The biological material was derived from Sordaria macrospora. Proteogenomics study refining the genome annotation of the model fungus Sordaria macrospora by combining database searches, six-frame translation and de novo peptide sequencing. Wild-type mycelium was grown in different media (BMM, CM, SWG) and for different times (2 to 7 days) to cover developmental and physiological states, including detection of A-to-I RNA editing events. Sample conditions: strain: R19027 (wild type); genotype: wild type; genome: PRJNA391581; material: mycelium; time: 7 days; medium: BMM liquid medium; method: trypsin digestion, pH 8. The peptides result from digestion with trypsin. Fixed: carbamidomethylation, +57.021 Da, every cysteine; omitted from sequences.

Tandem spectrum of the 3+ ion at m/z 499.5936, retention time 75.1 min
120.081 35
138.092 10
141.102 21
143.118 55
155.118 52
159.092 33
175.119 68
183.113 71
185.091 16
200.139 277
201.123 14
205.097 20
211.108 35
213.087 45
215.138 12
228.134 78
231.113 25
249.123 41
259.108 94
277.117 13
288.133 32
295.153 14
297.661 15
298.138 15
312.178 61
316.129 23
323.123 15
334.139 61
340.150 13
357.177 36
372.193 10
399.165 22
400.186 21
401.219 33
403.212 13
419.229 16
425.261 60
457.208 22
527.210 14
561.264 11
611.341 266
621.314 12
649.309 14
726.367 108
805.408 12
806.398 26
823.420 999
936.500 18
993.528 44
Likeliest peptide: NLEFGIPDWLHR, probability 99%
Mods: none; Molecular formula: C70H101N19O18; Matched intensity: 85%; Cleavages seen: 10 of 11; Organism: Sordaria macrospora; Measured neutral mass: 1495.759 Da
Assignments:
120.081,F immonium
159.092,W immonium
175.119,y1
185.091,int(PD-CO)
200.139,a2
205.097,int(FG)
211.108,b2-NH3
213.087,int(PD)
228.134,b2
249.123,int(EF-CO)
259.108,int(EF-H2O)
277.117,int(EF)
295.153,y2-NH3
297.661,y4-NH3++
312.178,y2
316.129,int(EFG-H2O)
334.139,int(EFG)
340.150,b3-NH3
357.177,b3
399.165,int(PDW)
403.212,y6-H2O++
425.261,y3
561.264,b5
611.341,y4
649.309,int(PDWLH)
726.367,y5
805.408,y6-H2O
806.398,y6-NH3
823.420,y6
936.500,y7
993.528,y8